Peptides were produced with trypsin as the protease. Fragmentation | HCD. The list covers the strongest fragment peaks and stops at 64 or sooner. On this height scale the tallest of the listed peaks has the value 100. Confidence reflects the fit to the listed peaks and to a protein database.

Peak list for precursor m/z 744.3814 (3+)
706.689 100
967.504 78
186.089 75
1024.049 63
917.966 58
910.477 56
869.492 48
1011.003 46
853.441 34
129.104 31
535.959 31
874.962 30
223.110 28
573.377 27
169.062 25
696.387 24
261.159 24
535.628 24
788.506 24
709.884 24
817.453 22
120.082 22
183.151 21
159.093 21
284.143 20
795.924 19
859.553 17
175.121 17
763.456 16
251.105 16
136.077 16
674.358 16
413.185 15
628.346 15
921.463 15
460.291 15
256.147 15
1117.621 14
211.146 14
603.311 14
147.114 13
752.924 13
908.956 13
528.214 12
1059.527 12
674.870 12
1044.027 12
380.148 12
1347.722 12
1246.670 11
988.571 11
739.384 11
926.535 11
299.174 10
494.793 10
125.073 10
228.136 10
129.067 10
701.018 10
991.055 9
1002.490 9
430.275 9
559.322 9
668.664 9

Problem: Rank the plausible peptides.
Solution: LPWEDTAATEEEASKLTALR (0.99)

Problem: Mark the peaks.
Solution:
159.09: imm W
175.12: y1
183.15: a2
211.15: b2
413.19: internal-PWE
430.28: y8(2+)
460.29: y4
494.79: y9(2+)
528.21: internal-PWED
559.32: y10(2+)
573.38: y5
674.36: y12(2+)
706.69: y19(3+)
709.88: y13(2+)
788.51: y7
795.92: y15(2+)
853.44: y16(2+)
859.55: y8
908.96: y17-18(2+)
917.97: y17(2+)
1002.49: y18-17(2+)
1011.00: y18(2+)
1059.53: y19(2+)
1117.62: y10
1246.67: y11
1347.72: y12